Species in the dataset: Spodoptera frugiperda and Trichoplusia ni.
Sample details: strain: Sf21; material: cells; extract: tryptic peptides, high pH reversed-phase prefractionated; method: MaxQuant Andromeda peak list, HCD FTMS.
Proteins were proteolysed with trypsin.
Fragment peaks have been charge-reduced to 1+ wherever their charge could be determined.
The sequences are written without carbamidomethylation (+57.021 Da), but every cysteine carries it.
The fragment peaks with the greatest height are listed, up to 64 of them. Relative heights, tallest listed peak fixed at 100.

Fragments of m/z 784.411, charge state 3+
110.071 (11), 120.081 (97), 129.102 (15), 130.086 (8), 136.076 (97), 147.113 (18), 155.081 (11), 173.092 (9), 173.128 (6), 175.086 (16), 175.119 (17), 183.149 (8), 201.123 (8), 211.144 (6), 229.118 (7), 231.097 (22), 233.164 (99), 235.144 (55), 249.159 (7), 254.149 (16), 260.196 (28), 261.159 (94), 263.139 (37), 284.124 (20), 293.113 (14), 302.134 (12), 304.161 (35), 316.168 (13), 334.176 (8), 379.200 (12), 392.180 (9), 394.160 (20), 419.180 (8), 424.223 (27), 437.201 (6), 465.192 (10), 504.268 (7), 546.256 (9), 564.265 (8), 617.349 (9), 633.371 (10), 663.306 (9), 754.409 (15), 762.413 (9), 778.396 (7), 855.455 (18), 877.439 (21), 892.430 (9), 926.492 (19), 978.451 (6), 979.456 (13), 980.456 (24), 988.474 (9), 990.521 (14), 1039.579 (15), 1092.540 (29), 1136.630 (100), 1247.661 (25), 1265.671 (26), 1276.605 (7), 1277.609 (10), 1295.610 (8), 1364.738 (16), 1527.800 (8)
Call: FLYVATEYVEPLATHIEDLK, probability 0.99
Elemental formula: C111H167N23O33
Theoretical neutral mass: 2350.2097 Da
Intensity explained: 75%
Bonds covered: 14 of 19
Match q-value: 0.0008
Protein's organism: Spodoptera frugiperda
Order not shown by the fragments: F1-L2, V4-E7, E17-D18
Peaks accounted for: 110.071 -> immonium H | 120.081 -> immonium F | 129.102 -> y1-H2O | 130.086 -> y1-NH3 | 136.076 -> immonium Y | 147.113 -> y1 | 155.081 -> AT-H2O internal | 173.092 -> AT internal | 183.149 -> PL-CO internal | 201.123 -> VE-CO internal | 211.144 -> PL internal | 229.118 -> VE internal | 231.097 -> TE internal | 233.164 -> a2 | 235.144 -> YV-CO internal | 260.196 -> y2 | 261.159 -> b2 | 263.139 -> YV internal | 284.124 -> ATE-H2O internal | 293.113 -> EY internal | 302.134 -> ATE internal | 334.176 -> YVA internal | 392.180 -> EYV internal | 394.160 -> TEY internal | 424.223 -> b3 | 504.268 -> y4 | 617.349 -> y5 | 633.371 -> PLATHI internal | 754.409 -> y6 | 855.455 -> y7 | 926.492 -> y8 | 1039.579 -> y9 | 1136.630 -> y10 | 1247.661 -> y11-H2O | 1265.671 -> y11 | 1364.738 -> y12 | 1527.800 -> y13